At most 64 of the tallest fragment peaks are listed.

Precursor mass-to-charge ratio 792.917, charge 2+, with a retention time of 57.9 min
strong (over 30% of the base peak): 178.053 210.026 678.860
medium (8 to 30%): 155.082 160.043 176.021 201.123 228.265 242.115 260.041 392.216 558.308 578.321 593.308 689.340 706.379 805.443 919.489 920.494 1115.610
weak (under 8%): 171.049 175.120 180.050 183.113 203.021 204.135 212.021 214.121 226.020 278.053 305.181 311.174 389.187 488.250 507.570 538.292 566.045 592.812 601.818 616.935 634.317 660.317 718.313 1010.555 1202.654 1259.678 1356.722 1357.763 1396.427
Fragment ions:
a2: 201.123
y2: 204.135
int(PGS): 242.115
y3: 305.181
int(PVN): 311.174
y4: 392.216
y11^2: 558.308
y6: 578.321
y12-H2O^2: 592.812
y12-NH3^2: 593.308
y12^2: 601.818
y14^2: 678.860
y7-NH3: 689.340
y7: 706.379
y8: 805.443
y9: 919.489
y9 M+1: 920.494
y11: 1115.610
y12: 1202.654
y13: 1259.678
y14: 1356.722
Top hit: EVPGSPVNVQSVSTGK [0.99]
Modifications: none
Elemental formula: C67H113N19O25
Intensity explained: 41%
Bond coverage: 11 of 15
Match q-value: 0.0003
Measured neutral mass: 1583.819 Da
Stretches of unproven order: E1-V2, P6-V7, S11-V12, G15-K16

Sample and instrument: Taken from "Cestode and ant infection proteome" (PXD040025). The origin of the sample is Temnothorax nylanderi. For digestion, trypsin was used. Note that the data were acquired on Q Exactive HF with HCD fragmentation.